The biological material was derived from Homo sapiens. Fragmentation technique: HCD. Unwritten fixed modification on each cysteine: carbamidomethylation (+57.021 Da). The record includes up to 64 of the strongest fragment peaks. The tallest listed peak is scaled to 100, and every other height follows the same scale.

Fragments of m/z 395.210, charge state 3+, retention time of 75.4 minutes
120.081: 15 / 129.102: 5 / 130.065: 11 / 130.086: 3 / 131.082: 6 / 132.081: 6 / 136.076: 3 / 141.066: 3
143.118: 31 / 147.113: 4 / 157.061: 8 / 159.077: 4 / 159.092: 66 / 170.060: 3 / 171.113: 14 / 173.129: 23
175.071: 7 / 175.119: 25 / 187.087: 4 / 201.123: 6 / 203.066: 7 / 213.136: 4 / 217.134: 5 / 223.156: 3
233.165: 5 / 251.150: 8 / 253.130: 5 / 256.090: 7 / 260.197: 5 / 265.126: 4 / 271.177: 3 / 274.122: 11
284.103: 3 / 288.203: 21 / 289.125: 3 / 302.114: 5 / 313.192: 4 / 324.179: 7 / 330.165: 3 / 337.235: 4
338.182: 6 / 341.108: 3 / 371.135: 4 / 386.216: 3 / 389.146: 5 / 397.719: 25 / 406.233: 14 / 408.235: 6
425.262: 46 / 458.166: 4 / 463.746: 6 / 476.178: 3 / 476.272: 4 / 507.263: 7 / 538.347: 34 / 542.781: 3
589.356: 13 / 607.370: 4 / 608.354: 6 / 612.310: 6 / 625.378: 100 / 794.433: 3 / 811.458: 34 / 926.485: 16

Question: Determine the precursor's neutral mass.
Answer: 1182.608 Da, from (m/z − 1.00728) × 3.

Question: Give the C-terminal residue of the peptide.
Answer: R, arginine.

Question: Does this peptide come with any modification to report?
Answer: Negative.

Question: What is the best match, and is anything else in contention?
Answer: VASDWSIHLR
Confidence: very strong, 99%

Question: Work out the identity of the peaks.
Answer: internal-AS-28 (131.082) | internal-AS-18 (141.066) | a(2) (143.118) | internal-AS (159.077) | W immonium (159.092) | b(2) (171.113) | internal-SI-28 (173.129) | internal-SD-28 (175.071) | y(1) (175.119) | internal-SI (201.123) | internal-SD (203.066) | y(3)^2 (213.136) | internal-IH-28 (223.156) | internal-IH (251.150) | y(2)-17 (271.177) | y(2) (288.203) | internal-DW (302.114) | y(5)^2 (313.192) | internal-SIH (338.182) | internal-SDW-18 (371.135) | internal-SDW (389.146) | y(6)-17^2 (397.719) | y(6)^2 (406.233) | y(3)-17 (408.235) | y(3) (425.262) | y(7)^2 (463.746) | internal-SDWS (476.178) | y(8)^2 (507.263) | y(4) (538.347) | y(9)^2 (542.781) | y(5)-18 (607.370) | y(5)-17 (608.354) | y(5) (625.378) | y(6)-17 (794.433) | y(6) (811.458) | y(7) (926.485)